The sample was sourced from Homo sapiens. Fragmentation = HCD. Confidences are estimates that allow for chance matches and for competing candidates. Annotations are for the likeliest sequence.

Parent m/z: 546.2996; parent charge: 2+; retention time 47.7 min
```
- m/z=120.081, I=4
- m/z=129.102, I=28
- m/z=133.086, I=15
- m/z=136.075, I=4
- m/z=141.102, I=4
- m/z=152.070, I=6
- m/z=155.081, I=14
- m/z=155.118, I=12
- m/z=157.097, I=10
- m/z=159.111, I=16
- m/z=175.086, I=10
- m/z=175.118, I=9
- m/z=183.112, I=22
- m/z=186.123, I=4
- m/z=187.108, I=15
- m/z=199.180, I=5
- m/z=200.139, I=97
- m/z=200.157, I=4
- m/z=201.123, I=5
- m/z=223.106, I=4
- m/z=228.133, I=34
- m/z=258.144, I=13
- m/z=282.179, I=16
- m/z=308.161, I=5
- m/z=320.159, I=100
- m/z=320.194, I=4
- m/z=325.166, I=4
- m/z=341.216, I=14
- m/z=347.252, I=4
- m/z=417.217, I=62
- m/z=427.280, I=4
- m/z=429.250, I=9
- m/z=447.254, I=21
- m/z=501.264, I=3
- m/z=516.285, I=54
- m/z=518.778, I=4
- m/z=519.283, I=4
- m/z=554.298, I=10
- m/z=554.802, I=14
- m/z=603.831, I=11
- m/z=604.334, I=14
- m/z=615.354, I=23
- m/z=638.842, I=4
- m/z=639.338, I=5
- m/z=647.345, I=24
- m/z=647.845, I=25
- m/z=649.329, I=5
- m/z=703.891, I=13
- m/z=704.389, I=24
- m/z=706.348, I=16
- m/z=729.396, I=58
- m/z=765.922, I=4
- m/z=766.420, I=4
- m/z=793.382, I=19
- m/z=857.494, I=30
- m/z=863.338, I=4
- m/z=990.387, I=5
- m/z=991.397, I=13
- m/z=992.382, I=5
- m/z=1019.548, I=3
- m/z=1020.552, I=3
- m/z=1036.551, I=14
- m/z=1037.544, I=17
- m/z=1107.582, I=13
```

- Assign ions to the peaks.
  417.22: y4, 729.40: y7, 516.29: y5, 857.49: y8, 615.35: y6, 175.12: y1, 429.25: y8++, 136.08: Y immonium, 1020.55: y9

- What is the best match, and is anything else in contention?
  AYKNVVGGQR [99%]

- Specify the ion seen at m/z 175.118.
  Ion y1 is the peak at m/z 175.118: the last residue (R), charge 1+.

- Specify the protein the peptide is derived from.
  14-3-3 protein sigma (SFN, P31947), residues 47 to 56.